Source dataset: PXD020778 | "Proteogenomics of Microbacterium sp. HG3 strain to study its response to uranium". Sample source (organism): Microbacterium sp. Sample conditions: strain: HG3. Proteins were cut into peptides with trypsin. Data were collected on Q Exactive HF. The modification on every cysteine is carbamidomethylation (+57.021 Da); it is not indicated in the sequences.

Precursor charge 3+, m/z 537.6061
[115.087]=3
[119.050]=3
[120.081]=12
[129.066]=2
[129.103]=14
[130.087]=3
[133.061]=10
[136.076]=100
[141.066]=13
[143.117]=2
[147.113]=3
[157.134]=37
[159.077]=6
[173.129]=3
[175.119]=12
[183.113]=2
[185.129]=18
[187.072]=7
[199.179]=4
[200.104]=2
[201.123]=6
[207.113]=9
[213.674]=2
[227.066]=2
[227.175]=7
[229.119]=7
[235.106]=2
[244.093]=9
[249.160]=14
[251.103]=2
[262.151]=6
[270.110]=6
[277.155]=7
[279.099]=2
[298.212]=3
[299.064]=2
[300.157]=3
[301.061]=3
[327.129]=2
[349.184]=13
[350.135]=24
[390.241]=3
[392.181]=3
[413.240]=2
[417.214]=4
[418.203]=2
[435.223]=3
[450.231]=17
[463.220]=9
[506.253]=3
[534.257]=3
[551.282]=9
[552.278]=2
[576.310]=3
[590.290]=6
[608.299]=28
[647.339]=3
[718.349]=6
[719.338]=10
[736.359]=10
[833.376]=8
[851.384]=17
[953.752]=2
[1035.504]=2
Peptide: ADYILAIDQGTTSSR
Confidence in the match: 99%
Could also be: none
Modifications: none
Formula: C68H111N19O26
Mass error: +1.1 ppm
Backbone bonds with an ion: 13 of 14
Source protein: Glycerol kinase GlpK (glpK, A0ACD4B1M4)
Measured neutral mass: 1609.796 Da
Order not shown by the fragments: A1-D2
Marked peaks: 136.08 is immonium Y, 157.13 is internal LA-CO, 608.30 is y6, 350.14 is b3, 185.13 is internal LA, 450.23 is y4, 851.38 is y8, 249.16 is internal YI-CO, 349.18 is y3, 175.12 is y1, 736.36 is y7, 719.34 is y7-NH3, 551.28 is y5, 244.09 is internal DQ, 463.22 is b4, 833.38 is y8-H2O, 277.16 is internal YI, 187.07 is b2, 227.18 is internal IL, 229.12 is internal ID, 590.29 is y6-H2O, 718.35 is y7-H2O, 159.08 is a2, 262.15 is y2, 201.12 is internal ID-CO, 199.18 is internal IL-CO, 298.21 is internal ILA, 647.34 is b6, 300.16 is internal AID, 435.22 is a4, 392.18 is internal DYI, 534.26 is y5-NH3, 390.24 is internal YIL, 576.31 is b5, 279.10 is internal DY, 251.10 is internal DY-CO, 1035.50 is y10, 413.24 is internal LAID